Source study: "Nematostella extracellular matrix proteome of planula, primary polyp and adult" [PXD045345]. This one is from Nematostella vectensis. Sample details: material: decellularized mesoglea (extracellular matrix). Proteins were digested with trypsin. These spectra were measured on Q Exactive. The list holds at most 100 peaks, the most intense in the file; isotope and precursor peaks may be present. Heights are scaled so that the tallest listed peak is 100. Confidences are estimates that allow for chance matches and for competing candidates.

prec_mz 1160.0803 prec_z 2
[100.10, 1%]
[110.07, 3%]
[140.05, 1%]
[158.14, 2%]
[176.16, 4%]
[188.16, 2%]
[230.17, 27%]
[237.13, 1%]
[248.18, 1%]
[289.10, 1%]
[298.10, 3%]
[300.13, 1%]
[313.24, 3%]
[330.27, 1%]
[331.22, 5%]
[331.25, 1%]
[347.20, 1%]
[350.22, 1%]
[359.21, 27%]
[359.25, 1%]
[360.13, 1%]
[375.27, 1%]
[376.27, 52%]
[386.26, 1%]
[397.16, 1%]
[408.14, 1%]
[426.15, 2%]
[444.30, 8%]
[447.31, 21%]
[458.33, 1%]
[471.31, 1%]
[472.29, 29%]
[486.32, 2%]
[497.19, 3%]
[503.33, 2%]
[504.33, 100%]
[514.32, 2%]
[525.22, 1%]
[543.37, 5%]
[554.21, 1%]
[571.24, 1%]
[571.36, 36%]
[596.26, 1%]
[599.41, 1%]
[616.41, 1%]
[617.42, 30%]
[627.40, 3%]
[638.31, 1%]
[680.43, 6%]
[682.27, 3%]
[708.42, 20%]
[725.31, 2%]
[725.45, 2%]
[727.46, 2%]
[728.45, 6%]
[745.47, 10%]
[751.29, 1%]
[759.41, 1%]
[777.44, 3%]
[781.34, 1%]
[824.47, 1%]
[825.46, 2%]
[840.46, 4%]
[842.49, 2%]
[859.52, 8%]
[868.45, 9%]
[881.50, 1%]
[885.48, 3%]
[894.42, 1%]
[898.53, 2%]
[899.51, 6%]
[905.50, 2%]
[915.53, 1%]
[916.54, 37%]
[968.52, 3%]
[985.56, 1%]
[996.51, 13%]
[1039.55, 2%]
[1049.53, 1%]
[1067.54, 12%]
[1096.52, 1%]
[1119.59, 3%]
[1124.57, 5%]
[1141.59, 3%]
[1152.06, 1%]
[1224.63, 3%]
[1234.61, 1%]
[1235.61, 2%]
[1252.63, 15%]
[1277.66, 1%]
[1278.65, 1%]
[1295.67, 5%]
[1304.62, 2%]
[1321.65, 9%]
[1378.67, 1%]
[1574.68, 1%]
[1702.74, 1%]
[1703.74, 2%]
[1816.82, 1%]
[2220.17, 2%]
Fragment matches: 376.27 y1 +K(+229.16), 447.31 y2 +A, 504.33 y3 +G, 617.42 y4 +I, 745.47 y5 +Q, 859.52 y6 +N, 916.54 y7 +G, 359.21 b1 +(+229.16)-E, 472.29 b2 +I, 571.36 b3 +V, 708.42 b4 +H, 868.45 b5 +C(+57.02), 996.51 b6 +Q, 1067.54 b7 +A, 1124.57 b8 +G, 1252.63 b9 +Q, 1574.68 b12 +C(+47.98)GN, 1702.74 b13 +Q, 359.25 y1-NH3, 486.32 y3-H2O, 599.41 y4-H2O, 728.45 y5-NH3, 842.49 y6-NH3, 899.51 y7-NH3, 1049.53 b7-H2O, 1234.61 b9-H2O, 1235.61 b9-NH3, 331.22 a1, 444.30 a2, 543.37 a3, 680.43 a4, 840.46 a5, 968.52 a6, 1039.55 a7, 1224.63 a9, 237.13 int VH, 289.10 int C(+57.02)Q, 298.10 int HC(+57.02), 300.13 int GNQ, 350.22 int IVH, 360.13 int C(+57.02)QA, 397.16 int VHC(+57.02), 426.15 int HC(+57.02)Q, 497.19 int HC(+57.02)QA, 525.22 int VHC(+57.02)Q, 110.07 immonium H, 230.17 intact tag
Peptide candidates:
#1 (+229.16)-EIVHC(+57.02)QAGQC(+47.98)GNQIGAK(+229.16) (prob. 0.90)
Theoretical neutral mass: 2318.1513 Da; Precursor mass error: -2.3 ppm; Explained intensity: 85%; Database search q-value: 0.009